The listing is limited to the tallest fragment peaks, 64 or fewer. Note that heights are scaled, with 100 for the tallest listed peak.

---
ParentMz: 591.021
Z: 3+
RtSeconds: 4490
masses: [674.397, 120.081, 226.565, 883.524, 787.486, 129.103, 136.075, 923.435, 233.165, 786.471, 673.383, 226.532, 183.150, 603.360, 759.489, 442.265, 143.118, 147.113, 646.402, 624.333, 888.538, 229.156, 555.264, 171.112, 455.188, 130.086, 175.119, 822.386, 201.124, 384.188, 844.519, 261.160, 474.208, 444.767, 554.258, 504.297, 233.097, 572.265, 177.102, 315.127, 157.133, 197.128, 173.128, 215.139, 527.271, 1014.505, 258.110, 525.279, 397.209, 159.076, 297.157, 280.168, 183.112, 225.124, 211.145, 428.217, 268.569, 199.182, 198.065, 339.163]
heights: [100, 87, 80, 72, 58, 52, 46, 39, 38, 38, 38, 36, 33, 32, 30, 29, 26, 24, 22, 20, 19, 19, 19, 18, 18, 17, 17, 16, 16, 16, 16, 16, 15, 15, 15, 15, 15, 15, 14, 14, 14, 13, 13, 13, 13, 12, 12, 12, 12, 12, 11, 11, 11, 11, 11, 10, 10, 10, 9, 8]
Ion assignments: 674.397 b6; 120.081 b2-NH3++; 883.524 y8; 787.486 b7; 129.103 y1-H2O; 786.471 y7; 673.383 y6; 603.360 b5; 759.489 a7; 442.265 y8++; 147.113 y1; 646.402 a6; 624.333 internal PLGEQV; 888.538 b8; 130.086 y1-NH3; 444.767 b8++; 504.297 b4; 315.127 internal GEQ; 397.209 internal PLGE
Leading candidate: RVFTVAITPLGEQVIK
Reliability: firm, 99%
Modified residues: none
Molecular formula: C82H139N21O22
Calculated mass: 1770.0404 Da

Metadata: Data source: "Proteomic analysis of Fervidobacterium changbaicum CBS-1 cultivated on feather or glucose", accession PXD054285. Taxonomy: Fervidobacterium changbaicum. Sample details: strain: CBS-1; genome: CP026721. The protease here was trypsin. The instrument used was Orbitrap Exploris 480.